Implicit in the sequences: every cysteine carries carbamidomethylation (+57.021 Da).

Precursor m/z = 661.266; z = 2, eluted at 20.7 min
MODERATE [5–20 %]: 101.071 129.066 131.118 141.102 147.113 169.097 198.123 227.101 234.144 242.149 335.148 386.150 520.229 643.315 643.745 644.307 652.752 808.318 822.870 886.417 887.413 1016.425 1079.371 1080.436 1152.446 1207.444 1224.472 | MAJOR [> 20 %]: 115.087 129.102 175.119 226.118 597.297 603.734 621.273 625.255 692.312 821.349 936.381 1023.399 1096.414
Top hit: PQCDEATGQCR
Match probability: 99%
Formula: C49H80N18O21S2
Intensity explained: 55%
Backbone bonds with an ion: 9 of 10
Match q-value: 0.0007
Source protein: Laminin subunit beta-2 (Lamb2, Q61292)
Peptide ends: one end was not made by the enzyme
Fragment assignments: 1096.414 y9; 226.118 b2; 936.381 y8; 821.349 y7; 175.119 y1; 692.312 y6; 603.734 y10-H2O^2; 621.273 y5; 652.752 precursor-NH3^2; 1207.444 y10-NH3; 198.123 a2; 520.229 y4; 1224.472 y10; 101.071 imm(Q); 335.148 y2; 1079.371 y9-NH3; 386.150 b3

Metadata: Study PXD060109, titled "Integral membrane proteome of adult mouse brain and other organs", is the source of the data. Sampled organism(s): Mus musculus. Recorded for this sample: genotype: wild type; material: lung; extract: integral membrane fraction (carbonate-extracted); time: adult. Digest: trypsin.